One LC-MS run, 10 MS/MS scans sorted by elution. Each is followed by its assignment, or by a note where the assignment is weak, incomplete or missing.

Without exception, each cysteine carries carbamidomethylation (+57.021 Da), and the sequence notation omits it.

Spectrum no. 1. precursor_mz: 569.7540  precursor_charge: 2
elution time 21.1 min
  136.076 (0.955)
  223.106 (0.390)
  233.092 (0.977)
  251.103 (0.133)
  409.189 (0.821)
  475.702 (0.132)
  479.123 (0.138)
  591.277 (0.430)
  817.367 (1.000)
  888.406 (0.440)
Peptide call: YSAPENGESGK (high, 85%)
Formula: C47H71N13O20; Matched intensity: 95%
Peak assignments:
136.076	immonium Y
223.106	a2+
233.092	b2-H2O+
251.103	b2+
409.189	y8++
591.277	y6+
817.367	y8+
888.406	y9+

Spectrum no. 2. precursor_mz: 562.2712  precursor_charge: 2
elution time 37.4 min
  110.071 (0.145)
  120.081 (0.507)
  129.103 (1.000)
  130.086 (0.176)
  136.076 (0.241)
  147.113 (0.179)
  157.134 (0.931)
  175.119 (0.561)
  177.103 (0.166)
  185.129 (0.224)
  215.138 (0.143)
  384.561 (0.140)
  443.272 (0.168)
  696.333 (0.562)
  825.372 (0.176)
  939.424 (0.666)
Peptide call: ALNEGSTFER (high, 90%)
Formula: C47H74N14O18; Matched intensity: 61%
Peak assignments:
120.081	immonium F
157.134	a2+
175.119	y1+
185.129	b2+
696.333	y6+
825.372	y7+
939.424	y8+

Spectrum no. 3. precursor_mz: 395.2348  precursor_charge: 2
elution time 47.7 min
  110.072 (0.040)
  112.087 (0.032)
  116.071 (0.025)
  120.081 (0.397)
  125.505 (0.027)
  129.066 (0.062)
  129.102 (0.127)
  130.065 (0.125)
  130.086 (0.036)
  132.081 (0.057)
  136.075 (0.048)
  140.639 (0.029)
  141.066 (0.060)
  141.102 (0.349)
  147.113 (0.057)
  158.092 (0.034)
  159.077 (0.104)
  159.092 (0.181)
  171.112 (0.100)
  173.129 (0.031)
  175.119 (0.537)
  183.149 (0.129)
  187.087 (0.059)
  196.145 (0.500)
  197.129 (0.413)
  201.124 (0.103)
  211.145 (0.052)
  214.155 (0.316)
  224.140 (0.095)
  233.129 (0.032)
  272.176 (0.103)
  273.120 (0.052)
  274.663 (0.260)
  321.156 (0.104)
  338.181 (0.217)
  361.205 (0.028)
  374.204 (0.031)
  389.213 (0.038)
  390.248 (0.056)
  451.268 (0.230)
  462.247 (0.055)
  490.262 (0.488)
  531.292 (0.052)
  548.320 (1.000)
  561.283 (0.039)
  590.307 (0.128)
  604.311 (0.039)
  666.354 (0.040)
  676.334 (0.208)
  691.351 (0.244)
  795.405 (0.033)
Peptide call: LGAPYLR (low, 40%)
Peak assignments:
112.087	immonium R-NH3
136.075	immonium Y
158.092	y1-NH3+
171.112	b2+
175.119	y1+
214.155	a3+
224.140	b3-H2O+
274.663	y4++
451.268	y3+
531.292	y4-NH3+
548.320	y4+

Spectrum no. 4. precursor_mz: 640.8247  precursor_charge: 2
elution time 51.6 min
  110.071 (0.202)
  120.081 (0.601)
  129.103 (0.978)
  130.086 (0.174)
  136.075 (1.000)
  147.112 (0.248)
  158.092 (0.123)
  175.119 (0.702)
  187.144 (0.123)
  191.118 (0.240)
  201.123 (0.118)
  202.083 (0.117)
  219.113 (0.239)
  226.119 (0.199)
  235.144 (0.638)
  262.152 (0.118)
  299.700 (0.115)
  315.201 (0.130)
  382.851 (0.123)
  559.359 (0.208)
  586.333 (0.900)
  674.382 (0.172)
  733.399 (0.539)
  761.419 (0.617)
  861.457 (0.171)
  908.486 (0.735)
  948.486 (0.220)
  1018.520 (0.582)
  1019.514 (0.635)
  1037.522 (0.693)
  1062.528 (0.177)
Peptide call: DKEFSDALISR (high, 95%)
Formula: C55H89N15O20; Matched intensity: 42%
Peak assignments:
120.081	immonium F
158.092	y1-NH3+
175.119	y1+
201.123	IS internal
226.119	b2-H2O+
262.152	y2+
559.359	y5+
674.382	y6+
761.419	y7+
908.486	y8+
1019.514	b9+
1037.522	y9+

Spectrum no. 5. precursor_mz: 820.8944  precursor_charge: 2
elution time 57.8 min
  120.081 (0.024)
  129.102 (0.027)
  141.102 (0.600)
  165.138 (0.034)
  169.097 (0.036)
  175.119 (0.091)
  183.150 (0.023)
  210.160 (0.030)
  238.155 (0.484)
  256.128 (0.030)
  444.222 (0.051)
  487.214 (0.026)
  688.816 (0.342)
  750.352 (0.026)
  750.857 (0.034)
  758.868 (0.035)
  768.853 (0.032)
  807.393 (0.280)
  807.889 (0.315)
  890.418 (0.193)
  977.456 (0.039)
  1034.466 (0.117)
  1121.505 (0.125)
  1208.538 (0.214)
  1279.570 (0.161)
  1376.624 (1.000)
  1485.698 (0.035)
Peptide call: KRCTSSSNSVIDMR (low, 60%)
Peak assignments:
175.119	y1+
807.393	b7+

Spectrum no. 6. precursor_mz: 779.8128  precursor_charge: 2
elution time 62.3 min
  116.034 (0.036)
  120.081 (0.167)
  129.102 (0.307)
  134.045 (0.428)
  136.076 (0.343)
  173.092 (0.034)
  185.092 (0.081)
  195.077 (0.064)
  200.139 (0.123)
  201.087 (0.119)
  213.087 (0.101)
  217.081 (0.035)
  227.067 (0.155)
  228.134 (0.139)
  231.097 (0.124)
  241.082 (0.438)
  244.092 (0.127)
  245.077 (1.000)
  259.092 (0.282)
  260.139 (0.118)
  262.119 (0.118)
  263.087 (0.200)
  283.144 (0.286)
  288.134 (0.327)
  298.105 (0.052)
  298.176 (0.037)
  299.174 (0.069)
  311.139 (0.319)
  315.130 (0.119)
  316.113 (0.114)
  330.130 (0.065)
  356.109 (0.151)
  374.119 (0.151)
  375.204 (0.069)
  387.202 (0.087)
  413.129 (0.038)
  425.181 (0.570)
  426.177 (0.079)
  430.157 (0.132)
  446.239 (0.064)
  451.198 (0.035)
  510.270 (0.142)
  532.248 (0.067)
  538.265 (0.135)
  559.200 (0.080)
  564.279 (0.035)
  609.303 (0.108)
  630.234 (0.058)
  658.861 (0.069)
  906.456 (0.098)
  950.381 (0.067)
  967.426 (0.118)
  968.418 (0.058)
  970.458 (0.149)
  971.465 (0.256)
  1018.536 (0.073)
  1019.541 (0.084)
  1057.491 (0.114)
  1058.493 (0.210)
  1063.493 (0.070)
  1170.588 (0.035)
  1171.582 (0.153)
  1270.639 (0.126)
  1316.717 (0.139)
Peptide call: YFNIADNEAEEED (high, 95%)
Formula: C66H91N15O29; Matched intensity: 61%
Peak assignments:
116.034	y1-H2O+
120.081	immonium F
134.045	y1+
136.076	immonium Y
173.092	EA-CO internal
200.139	NI-CO internal
201.087	EA internal
228.134	NI internal
231.097	EE-CO internal
241.082	EE-H2O internal
244.092	NE internal
245.077	y2-H2O+
259.092	EE internal
262.119	FN internal
263.087	y2+
283.144	a2+
311.139	b2+
315.130	NEA internal
330.130	EAE internal
374.119	y3-H2O+
375.204	FNI internal
425.181	b3+
430.157	ADNE internal
446.239	FNIA internal
510.270	a4+
538.265	b4+
609.303	b5+
950.381	b8-NH3+

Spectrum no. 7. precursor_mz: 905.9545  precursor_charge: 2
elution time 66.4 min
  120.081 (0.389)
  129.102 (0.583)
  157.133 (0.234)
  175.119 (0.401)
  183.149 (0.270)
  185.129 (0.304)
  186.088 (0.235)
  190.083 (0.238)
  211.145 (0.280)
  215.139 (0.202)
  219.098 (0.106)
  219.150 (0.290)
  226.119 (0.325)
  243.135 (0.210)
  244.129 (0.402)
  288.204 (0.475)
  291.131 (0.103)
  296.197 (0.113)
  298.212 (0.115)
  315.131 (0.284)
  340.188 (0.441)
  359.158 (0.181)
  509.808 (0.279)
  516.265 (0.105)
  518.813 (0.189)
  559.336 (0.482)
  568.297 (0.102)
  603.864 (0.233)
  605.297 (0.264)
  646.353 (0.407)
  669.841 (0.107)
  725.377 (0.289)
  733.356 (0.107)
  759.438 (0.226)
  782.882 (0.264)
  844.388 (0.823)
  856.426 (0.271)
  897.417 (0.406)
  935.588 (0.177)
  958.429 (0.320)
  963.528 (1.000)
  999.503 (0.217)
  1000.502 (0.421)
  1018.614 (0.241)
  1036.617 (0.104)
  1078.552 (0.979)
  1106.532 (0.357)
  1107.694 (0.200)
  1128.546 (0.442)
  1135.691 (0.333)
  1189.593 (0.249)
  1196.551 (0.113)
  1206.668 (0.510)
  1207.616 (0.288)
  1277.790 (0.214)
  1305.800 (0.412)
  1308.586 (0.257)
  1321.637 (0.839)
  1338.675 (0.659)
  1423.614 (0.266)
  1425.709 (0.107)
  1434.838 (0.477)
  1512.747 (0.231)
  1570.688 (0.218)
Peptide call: unknown

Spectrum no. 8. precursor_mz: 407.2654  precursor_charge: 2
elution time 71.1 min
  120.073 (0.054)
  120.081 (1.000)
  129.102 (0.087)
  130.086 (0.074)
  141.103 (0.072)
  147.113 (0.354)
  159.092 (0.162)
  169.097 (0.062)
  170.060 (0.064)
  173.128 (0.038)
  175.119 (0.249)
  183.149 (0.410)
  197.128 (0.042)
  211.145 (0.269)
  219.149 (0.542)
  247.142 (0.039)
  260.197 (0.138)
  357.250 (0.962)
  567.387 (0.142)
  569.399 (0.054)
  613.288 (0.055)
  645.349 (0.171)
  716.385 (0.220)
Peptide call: VFPIPLK (low, 50%)
Peak assignments:
120.081	immonium F
129.102	y1-H2O+
130.086	y1-NH3+
147.113	y1+
183.149	PI-CO internal
211.145	PI internal
219.149	a2+
247.142	b2+
260.197	y2+
357.250	y3+
567.387	y5+

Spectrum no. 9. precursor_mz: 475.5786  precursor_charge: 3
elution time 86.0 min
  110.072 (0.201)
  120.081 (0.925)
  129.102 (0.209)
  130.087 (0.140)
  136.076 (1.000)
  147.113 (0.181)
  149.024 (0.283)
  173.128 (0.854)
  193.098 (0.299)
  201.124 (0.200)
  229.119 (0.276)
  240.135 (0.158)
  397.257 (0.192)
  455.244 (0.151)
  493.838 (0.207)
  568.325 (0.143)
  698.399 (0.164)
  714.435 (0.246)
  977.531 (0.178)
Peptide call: LDGYDFGFLHIK (high, 85%)
Formula: C69H97N15O18; Matched intensity: 62%
Peak assignments:
110.072	immonium H
120.081	immonium F
129.102	y1-H2O+
130.087	y1-NH3+
136.076	immonium Y
147.113	y1+
201.124	a2+
229.119	b2+
397.257	y3+
455.244	GFLH internal
714.435	y6+

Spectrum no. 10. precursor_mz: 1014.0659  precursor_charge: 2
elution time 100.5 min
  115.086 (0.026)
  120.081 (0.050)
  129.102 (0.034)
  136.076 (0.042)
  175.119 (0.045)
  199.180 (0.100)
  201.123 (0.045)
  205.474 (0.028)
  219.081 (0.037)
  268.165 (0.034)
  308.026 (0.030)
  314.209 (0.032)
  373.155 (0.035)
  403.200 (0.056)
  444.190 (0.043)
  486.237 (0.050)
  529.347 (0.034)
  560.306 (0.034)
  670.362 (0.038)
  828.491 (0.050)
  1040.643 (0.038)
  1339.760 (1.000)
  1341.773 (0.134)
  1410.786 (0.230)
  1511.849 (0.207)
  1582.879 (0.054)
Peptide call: no confident match

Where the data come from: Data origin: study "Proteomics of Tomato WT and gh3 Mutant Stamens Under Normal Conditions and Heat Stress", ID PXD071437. The material is from Solanum lycopersicum. Digestion protease: trypsin. Instrument used: Q Exactive.